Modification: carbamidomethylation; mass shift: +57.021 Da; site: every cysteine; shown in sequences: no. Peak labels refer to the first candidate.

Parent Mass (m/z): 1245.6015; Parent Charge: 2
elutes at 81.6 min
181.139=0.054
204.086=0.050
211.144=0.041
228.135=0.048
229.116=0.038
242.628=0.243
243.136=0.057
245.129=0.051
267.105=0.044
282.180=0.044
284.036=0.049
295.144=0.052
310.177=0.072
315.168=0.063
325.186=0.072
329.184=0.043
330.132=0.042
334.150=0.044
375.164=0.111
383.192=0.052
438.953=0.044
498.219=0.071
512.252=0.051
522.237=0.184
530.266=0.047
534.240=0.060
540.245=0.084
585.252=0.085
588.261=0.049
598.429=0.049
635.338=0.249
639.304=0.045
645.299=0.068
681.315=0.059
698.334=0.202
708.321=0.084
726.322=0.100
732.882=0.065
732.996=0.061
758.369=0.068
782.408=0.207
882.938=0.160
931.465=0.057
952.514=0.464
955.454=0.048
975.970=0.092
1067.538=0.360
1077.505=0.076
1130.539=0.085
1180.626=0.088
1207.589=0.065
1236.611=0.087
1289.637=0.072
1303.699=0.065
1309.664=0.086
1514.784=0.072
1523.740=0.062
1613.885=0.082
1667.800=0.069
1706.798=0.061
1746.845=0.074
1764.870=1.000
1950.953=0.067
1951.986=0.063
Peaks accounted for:
229.116	int VE
243.136	int EI
245.129	int FP
295.144	int FF
310.177	y2
375.164	b4-H2O
512.252	a5
522.237	b5-H2O
540.245	b5
585.252	int PGSDVE
635.338	y5
698.334	a6
708.321	b6-H2O
726.322	b6
782.408	y6
882.938	y16^2
952.514	y8
975.970	y17^2
1067.538	y9
1180.626	y10
1236.611	precursor-H2O^2
1309.664	y11
1523.740	y13
1667.800	y15
1746.845	y16-H2O
1764.870	y16
1950.953	y17
Rank 1: SGTFFWPGSDVEIN(+0.98)GIFPDIYK (prob. 99%)
Mods: deamidation on N14
Precursor error: +3.8 ppm
Share of listed intensity explained: 65%
Source protein: Ectonucleotide pyrophosphatase/phosphodiesterase family member 1 (ENPP1, P22413)
Protein's organism: Homo sapiens

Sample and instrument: The sample comes from Homo sapiens. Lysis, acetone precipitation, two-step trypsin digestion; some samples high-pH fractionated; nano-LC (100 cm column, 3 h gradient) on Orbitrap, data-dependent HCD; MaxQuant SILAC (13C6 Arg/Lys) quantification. Recorded for this sample: strain: HCA2-hTert; material: primary fibroblasts; genotype: ATG7 knockout; treatment: heavy SILAC labeling (13C6 Arg, 13C6 Lys); time: 4 days of labeling; medium: SILAC MEM with 15% dialyzed FBS; setting: confluent quiescent culture. The enzyme used for digestion was trypsin. Precursors were fragmented using HCD.